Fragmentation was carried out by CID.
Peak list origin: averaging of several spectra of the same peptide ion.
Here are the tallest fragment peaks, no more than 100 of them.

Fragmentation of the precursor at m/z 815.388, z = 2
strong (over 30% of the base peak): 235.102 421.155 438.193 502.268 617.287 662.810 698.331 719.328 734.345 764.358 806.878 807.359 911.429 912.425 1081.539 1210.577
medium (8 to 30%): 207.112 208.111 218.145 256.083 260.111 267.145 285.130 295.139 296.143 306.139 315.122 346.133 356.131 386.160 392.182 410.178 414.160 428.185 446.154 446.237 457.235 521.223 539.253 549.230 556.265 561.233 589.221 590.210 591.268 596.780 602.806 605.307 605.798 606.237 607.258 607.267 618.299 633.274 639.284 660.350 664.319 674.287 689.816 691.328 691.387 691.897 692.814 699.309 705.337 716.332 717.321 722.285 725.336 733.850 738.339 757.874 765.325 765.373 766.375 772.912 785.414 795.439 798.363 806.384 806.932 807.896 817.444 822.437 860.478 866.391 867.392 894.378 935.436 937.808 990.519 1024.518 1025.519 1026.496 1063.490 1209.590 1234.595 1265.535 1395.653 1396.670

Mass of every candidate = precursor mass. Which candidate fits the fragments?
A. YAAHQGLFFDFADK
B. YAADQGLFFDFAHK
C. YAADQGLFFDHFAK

Pick C, YAADQGLFFDHFAK. Matching the b and y ions to the spectrum gives 6 for A, 19 for B and 22 for C.

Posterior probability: 99%
Matched peaks: 1081.539: y9+, 698.331: y12++, 912.425: y7+ isotope, 911.429: y7+, 235.102: b2+, 764.358: y6+, 617.287: y5+, 502.268: y4+, 662.810: y11++, 421.155: b4+, 806.878: precursor-NH3++, 719.328: b7+, 596.780: y10-NH3++, 606.237: b6+, 691.328: a7+, 1025.519: y8+ isotope, 1024.518: y8+, 589.221: b6-NH3+, 689.816: y12-NH3++, 765.373: y6+ isotope, 806.384: precursor-H2O++, 1265.535: b11+, 1209.590: y10+, 1396.670: y12+ isotope, 207.112: a2+, 306.139: b3+, 267.145: internal-FF-CO, 733.850: y13++, 521.223: a5+, 1395.653: y12+, 866.391: b8+, 549.230: b5+, 386.160: internal-AADQ, 618.299: y5+ isotope, 894.378: y7-NH3+, 633.274: b11++, 725.336: y13-NH3++, 1063.490: y9-H2O+, 295.139: internal-FF, 315.122: internal-ADQ, 605.307: y10++, 218.145: y2+, 446.237: internal-QGLF, 285.130: internal-HF